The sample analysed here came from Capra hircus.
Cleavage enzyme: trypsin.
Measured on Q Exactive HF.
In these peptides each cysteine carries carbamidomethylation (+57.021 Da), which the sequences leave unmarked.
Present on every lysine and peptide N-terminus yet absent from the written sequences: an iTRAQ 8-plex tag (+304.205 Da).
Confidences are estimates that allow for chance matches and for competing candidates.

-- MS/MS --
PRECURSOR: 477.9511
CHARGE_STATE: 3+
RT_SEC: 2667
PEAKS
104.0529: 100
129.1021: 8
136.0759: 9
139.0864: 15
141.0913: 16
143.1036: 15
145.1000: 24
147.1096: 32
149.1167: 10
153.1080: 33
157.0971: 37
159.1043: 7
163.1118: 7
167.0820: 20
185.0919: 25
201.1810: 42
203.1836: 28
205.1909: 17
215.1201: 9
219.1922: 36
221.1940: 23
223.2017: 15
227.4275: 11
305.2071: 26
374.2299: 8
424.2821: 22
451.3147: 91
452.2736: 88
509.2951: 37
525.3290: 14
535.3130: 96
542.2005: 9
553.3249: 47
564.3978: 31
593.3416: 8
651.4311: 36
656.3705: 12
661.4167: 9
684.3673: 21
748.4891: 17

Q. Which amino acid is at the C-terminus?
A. Lysine [K].

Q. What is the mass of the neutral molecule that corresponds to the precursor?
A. M = (m/z − 1.00728) × 3 = 1430.831 Da.

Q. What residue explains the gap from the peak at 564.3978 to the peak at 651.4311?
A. The residue mass of serine (S) is 87.0320, which matches the gap of 87.0333.

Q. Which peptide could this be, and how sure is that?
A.
  FTMPSLK (99%)

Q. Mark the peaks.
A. imm. M at 104.0529, b2-H2O at 535.3130, y1 at 451.3147, b1 at 452.2736, b2 at 553.3249, int PS-CO at 157.0971, y3 at 651.4311, y2 at 564.3978, int PS at 185.0919, a1 at 424.2821, b3 at 684.3673, int PS-H2O at 167.0820, y4 at 748.4891, a2 at 525.3290, a3 at 656.3705